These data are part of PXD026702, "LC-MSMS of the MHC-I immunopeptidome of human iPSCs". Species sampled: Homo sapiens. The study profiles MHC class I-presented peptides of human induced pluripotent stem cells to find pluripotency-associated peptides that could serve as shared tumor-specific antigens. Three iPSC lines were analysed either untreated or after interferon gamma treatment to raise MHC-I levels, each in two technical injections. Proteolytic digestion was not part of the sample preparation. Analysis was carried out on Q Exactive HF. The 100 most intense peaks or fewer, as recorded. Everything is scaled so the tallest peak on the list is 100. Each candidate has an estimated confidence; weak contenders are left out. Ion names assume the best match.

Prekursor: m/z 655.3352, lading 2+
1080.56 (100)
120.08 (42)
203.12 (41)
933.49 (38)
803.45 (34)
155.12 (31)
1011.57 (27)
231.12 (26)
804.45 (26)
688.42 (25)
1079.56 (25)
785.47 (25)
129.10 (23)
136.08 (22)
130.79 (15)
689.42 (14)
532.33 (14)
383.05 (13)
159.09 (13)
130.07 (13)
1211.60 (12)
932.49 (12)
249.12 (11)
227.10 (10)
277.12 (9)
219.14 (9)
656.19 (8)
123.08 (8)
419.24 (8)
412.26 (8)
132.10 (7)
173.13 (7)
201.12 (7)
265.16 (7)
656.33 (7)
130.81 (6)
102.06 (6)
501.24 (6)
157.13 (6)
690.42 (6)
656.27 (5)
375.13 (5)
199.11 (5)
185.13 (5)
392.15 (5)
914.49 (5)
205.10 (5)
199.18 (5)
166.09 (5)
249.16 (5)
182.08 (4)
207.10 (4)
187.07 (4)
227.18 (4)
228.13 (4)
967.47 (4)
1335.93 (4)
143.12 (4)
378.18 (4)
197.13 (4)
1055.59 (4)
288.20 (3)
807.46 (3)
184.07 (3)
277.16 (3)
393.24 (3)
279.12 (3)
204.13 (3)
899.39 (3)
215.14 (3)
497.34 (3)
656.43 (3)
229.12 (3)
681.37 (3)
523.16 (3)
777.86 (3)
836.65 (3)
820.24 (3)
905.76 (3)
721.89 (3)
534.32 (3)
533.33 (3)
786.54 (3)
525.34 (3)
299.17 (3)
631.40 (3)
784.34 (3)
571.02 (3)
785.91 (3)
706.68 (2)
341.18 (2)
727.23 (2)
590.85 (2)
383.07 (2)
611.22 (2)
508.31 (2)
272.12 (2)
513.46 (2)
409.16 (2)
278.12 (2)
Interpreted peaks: 102.06 immonium E, 120.08 immonium F, 132.10 y1, 203.12 a2, 204.13 a2 13C, 231.12 b2, 272.12 internal DGV, 288.20 y2, 378.18 b3, 392.15 internal FED, 419.24 y3, 532.33 y4, 533.33 y4 13C, 631.40 y5, 688.42 y6, 689.42 y6 13C, 803.45 y7, 804.45 y7 13C, 932.49 y8, 1079.56 y9
Top hit: VMFEDGVLMRL
Probability: 99%
Formula: C58H96N14O16S2 | Bond coverage: 9 of 10 | Stretches of unproven order: V1-M2